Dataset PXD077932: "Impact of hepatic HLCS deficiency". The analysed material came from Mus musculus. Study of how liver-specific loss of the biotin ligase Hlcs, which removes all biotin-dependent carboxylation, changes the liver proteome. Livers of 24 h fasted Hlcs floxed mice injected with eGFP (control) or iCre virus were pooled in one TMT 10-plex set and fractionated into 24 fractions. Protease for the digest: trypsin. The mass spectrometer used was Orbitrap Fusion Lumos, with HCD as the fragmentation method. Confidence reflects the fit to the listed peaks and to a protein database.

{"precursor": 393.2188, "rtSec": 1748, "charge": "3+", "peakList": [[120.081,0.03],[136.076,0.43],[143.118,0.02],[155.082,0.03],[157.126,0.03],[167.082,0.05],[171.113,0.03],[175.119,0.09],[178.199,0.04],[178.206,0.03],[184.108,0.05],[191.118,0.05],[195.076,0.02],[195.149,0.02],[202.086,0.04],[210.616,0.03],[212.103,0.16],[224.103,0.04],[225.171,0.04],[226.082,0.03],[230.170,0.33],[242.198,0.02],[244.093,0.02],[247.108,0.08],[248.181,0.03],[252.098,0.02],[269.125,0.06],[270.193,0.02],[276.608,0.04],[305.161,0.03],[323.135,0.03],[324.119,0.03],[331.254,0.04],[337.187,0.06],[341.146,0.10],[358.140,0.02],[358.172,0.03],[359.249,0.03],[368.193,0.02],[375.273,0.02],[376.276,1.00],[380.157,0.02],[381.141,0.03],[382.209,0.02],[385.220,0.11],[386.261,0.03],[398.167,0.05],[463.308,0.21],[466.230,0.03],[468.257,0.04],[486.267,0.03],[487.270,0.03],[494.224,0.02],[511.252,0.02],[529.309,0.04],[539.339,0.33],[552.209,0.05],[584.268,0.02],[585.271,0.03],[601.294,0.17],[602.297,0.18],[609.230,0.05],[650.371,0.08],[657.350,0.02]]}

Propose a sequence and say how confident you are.
  LGPNEQYK(tmt) 0.99

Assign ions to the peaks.
immonium Y	136.076
a(2)+	143.118
internal GP	155.082
b(2)+	171.113
internal PN-CO	184.108
internal PN	212.103
internal NE-H2O	226.082
tag ion	230.170
internal NE	244.093
internal GPN	269.125
internal PNE-H2O	323.135
internal PNE	341.146
y(1)-NH3+	359.249
y(1)+	376.276
b(4)+	382.209
internal GPNE	398.167
b(5)-NH3+	494.224
b(5)+	511.252
y(2)+	539.339
y(3)-NH3+	650.371